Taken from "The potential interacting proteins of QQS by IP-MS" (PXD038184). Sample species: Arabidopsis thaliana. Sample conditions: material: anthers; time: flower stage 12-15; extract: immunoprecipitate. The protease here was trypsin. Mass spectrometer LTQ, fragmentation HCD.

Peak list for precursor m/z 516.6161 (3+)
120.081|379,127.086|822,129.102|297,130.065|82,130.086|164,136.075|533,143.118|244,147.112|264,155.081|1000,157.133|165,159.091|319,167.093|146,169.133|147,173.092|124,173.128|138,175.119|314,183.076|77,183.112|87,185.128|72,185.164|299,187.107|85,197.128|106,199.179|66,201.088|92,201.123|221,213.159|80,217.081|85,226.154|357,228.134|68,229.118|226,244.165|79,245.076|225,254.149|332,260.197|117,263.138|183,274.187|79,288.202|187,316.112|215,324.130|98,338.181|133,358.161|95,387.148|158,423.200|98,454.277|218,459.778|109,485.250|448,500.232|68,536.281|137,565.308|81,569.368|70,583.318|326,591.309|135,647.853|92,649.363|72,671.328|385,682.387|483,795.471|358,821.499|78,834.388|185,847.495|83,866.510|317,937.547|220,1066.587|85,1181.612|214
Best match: GPVIDEAALVEH[Carbamidomethyl]LK
Estimated probability: 0.90
Not ruled out: none found
Molecular formula: C69H114N18O22; Precursor mass error: -5.8 ppm; Bond coverage: 12 of 13
Interpreted peaks: b2 = 155.081 | a2 = 127.086 | y5 = 682.387 | y6 = 795.471 | a3 = 226.154 | b3 = 254.149 | y4 = 583.318 | y7 = 866.510 | internal VI-CO = 185.164 | y1-H2O = 129.102 | y1 = 147.112 | internal ID = 229.118 | internal DE = 245.076 | internal ID-CO = 201.123 | y8 = 937.547 | y3 = 454.277 | internal DEA = 316.112 | y10 = 1181.612 | internal AL-CO = 157.133 | y1-NH3 = 130.086 | internal DEAA = 387.148 | internal PV-CO = 169.133 | internal LVEH[Carbamidomethyl] = 536.281 | y10 2+ = 591.309 | internal EA-CO = 173.092 | y2 = 260.197 | internal PV = 197.128 | internal EH[Carbamidomethyl] = 324.130 | internal VEH[Carbamidomethyl] = 423.200 | internal IDE = 358.161 | internal EA = 201.088 | y11 2+ = 647.853 | y9 = 1066.587 | internal DE-CO = 217.081 | y4-H2O = 565.308 | internal VI = 213.159 | internal EA-H2O = 183.076 | internal AL = 185.128